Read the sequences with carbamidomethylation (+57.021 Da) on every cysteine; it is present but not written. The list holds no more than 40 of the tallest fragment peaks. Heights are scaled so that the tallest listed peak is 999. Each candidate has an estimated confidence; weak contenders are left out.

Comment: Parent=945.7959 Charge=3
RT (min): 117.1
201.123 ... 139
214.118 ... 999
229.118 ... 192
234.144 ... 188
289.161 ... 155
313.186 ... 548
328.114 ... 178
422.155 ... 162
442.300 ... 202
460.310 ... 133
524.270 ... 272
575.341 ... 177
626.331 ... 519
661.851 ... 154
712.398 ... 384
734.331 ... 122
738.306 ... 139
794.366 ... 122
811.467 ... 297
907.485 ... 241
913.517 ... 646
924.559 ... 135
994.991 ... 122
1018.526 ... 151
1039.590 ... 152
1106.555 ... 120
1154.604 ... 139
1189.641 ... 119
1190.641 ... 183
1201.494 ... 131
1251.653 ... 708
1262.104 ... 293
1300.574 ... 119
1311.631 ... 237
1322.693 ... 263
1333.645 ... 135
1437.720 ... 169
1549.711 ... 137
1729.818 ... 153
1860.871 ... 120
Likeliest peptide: NVVYEEIKMYEDAPDDIVHDLLSK
P(correct): 0.99
PTMs: none; Calculated monoisotopic mass: 2834.3684 Da; Precursor mass error: -0.9 ppm; Explained intensity: 73%; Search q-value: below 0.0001; Protein's organism: Bacillus atrophaeus; Precursor neutral mass: 2834.366 Da
Explained peaks: 234.144 -> y2, 460.310 -> y4, 575.341 -> y5, 712.398 -> y6, 811.467 -> y7, 924.559 -> y8, 1039.590 -> y9, 1154.604 -> y10, 1251.653 -> y11, 626.331 -> y11++, 1322.693 -> y12, 661.851 -> y12++, 1437.720 -> y13, 1729.818 -> y15, 1860.871 -> y16, 994.991 -> y17++, 1262.104 -> y21++, 1311.631 -> y22++, 214.118 -> b2, 313.186 -> b3, 734.331 -> b6, 1106.555 -> b9, 442.300 -> y4-H2O, 201.123 -> internal LS, 229.118 -> internal DI, 328.114 -> internal PDD, 422.155 -> internal YEE

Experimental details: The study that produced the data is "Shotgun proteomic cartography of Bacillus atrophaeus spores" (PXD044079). The sample is from Bacillus atrophaeus ATCC 9372. Spore proteins briefly migrated on SDS-PAGE, excised as a single band, trypsin digested, and analysed by LC-MS/MS on a Q Exactive HF. Recorded for this sample: strain: ATCC 9372; material: spores; extract: SDS-PAGE single band, trypsin digest. The proteins were cleaved with trypsin. Instrument: Q Exactive HF.